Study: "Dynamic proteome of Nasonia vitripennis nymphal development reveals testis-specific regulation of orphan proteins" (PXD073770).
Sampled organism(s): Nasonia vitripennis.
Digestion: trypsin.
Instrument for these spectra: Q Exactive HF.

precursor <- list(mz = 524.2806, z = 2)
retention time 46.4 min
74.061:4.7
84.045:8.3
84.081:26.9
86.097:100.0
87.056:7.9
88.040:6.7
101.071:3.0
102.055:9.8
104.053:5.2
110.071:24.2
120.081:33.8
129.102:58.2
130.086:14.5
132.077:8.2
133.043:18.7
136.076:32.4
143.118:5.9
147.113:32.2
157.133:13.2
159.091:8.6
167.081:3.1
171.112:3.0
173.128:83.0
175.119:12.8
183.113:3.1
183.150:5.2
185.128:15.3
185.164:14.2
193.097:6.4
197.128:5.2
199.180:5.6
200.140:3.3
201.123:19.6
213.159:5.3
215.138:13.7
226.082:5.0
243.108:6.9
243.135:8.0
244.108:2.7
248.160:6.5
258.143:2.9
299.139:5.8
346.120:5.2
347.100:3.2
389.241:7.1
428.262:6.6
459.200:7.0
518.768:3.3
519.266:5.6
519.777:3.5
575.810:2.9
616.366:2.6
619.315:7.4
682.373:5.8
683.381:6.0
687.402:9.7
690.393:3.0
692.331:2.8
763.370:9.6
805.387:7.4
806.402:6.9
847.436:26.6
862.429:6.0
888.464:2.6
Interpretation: SIC(cam)ANLLEK
Probability: 99%
Calculated mass: 1046.5430 Da; Intensity explained: 55%; Bond coverage: 5 of 8; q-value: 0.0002; Protein: 26S proteasome non-ATPase regulatory subunit 10 (100123841, A0A7M7GCR7); Protein positions: 124-132; Observed mass: 1046.547 Da; Order not shown by the fragments: S1-I2, N5-L6, L7-E8
Ions assigned:
74.061:4.7 [unassigned]
84.045:8.3 [imm E-18]
84.081:26.9 [imm K-17]
86.097:100.0 [imm L/I]
87.056:7.9 [imm N]
88.040:6.7 [unassigned]
101.071:3.0 [unassigned]
102.055:9.8 [imm E]
104.053:5.2 [unassigned]
110.071:24.2 [unassigned]
120.081:33.8 [unassigned]
129.102:58.2 [y1-18]
130.086:14.5 [y1-17]
132.077:8.2 [unassigned]
133.043:18.7 [imm C(cam)]
136.076:32.4 [unassigned]
143.118:5.9 [unassigned]
147.113:32.2 [y1]
157.133:13.2 [unassigned]
159.091:8.6 [unassigned]
167.081:3.1 [unassigned]
171.112:3.0 [unassigned]
173.128:83.0 [a2]
175.119:12.8 [unassigned]
183.113:3.1 [b2-18]
183.150:5.2 [unassigned]
185.128:15.3 [unassigned]
185.164:14.2 [unassigned]
193.097:6.4 [unassigned]
197.128:5.2 [unassigned]
199.180:5.6 [unassigned]
200.140:3.3 [unassigned]
201.123:19.6 [b2]
213.159:5.3 [unassigned]
215.138:13.7 [unassigned]
226.082:5.0 [unassigned]
243.108:6.9 [unassigned]
243.135:8.0 [unassigned]
244.108:2.7 [unassigned]
248.160:6.5 [unassigned]
258.143:2.9 [y2-18]
299.139:5.8 [unassigned]
346.120:5.2 [int. C(cam)AN]
347.100:3.2 [unassigned]
389.241:7.1 [y3]
428.262:6.6 [unassigned]
459.200:7.0 [int. IC(cam)AN]
518.768:3.3 [unassigned]
519.266:5.6 [unassigned]
519.777:3.5 [unassigned]
575.810:2.9 [unassigned]
616.366:2.6 [y5]
619.315:7.4 [unassigned]
682.373:5.8 [unassigned]
683.381:6.0 [unassigned]
687.402:9.7 [y6]
690.393:3.0 [unassigned]
692.331:2.8 [unassigned]
763.370:9.6 [unassigned]
805.387:7.4 [unassigned]
806.402:6.9 [unassigned]
847.436:26.6 [y7]
862.429:6.0 [unassigned]
888.464:2.6 [unassigned]